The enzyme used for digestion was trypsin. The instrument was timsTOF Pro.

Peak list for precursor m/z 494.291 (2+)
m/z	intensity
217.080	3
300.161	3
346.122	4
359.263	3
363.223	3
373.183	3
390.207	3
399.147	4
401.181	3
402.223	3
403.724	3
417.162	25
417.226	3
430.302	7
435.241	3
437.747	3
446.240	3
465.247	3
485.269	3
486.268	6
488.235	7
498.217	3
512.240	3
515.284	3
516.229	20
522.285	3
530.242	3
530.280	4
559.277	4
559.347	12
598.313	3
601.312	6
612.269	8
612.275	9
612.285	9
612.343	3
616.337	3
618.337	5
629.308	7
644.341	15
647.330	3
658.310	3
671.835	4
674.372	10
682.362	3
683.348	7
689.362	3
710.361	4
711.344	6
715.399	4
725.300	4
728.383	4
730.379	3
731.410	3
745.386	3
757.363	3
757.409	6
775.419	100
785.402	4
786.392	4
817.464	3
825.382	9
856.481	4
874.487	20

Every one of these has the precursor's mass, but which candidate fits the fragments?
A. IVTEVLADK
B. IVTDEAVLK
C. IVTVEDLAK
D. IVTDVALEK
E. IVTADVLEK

IVTDEAVLK, labeled B. The b and y ions that match come to 4 for A, 9 for B, 4 for C, 5 for D and 4 for E.

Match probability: 99%
Peak annotations: int TD = 217.080, int TDE = 346.122, y3 = 359.263, int TDEA = 417.162, y4 = 430.302, y8++ = 437.747, y5 = 559.347, b6 = 629.308, y6 = 674.372, b7 = 728.383, y7-H2O = 757.409, y7 = 775.419, y8-H2O = 856.481, y8 = 874.487